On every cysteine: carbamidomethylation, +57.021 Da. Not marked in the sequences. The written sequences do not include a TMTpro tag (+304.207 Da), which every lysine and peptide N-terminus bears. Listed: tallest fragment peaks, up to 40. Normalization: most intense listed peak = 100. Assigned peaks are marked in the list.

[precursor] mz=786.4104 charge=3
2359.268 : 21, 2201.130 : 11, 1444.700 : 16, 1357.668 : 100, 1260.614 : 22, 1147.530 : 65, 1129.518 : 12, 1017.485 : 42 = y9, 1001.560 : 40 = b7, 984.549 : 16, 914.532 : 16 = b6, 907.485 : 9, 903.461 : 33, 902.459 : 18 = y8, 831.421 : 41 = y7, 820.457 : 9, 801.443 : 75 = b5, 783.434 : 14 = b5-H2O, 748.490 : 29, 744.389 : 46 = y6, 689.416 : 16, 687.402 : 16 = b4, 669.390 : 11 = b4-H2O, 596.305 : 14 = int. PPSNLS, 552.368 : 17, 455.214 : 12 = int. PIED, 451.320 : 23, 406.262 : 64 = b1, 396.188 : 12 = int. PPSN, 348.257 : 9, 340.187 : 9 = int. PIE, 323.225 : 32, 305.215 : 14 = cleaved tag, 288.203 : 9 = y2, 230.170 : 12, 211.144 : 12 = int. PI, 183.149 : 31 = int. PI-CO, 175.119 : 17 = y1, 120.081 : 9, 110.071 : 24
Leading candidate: TPPSNLSPIEDASPTEELR
Match confidence: firm, 99%
PTMs: only the fixed ones | Bond coverage: 11 of 18 | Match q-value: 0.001 | Observed mass: 2356.209 Da | Order taken from the database: P2-S4, P8-E10, P14-E17

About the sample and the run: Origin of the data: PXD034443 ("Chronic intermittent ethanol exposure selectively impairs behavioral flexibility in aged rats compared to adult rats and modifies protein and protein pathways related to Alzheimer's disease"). The sample was sourced from Rattus norvegicus. Conditions of this sample: material: hippocampus; time: aged (70 weeks old at start); tmt mix: ethanol gavage and water gavage rats; fraction: 13. The enzyme used for digestion was trypsin. Data acquired on Q Exactive HF.